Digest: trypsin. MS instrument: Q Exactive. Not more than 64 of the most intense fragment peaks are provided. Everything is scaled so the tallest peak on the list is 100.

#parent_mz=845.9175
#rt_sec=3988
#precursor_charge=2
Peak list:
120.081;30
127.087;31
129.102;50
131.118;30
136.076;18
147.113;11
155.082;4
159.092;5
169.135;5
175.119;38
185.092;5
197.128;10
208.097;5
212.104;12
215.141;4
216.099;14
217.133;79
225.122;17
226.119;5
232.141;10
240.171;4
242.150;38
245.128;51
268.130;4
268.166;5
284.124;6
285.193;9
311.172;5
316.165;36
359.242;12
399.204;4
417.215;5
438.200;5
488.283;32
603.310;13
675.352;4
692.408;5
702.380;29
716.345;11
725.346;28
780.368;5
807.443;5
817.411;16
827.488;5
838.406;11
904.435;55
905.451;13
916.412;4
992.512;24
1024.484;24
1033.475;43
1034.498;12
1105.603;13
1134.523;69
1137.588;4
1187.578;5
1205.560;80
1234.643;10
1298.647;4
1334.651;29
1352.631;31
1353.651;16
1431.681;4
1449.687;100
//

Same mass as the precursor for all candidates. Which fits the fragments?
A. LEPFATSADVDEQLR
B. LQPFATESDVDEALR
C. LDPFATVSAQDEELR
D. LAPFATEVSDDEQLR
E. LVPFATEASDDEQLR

Select B (LQPFATESDVDEALR).

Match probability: 99%
Assignments:
175.119  y1
359.242  y3
488.283  y4
603.310  y5
702.380  y6
817.411  y7
904.435  y8
1033.475  y9
1134.523  y10
1205.560  y11
1352.631  y12
1449.687  y13
725.346  y13(2+)
242.150  b2
1431.681  y13-H2O
716.345  y13-H2O(2+)
780.368  y14-H2O(2+)
225.122  b2-NH3
217.133  PF-CO internal
226.119  QP internal
245.128  PF internal
316.165  PFA internal
417.215  PFAT internal
120.081  F immonium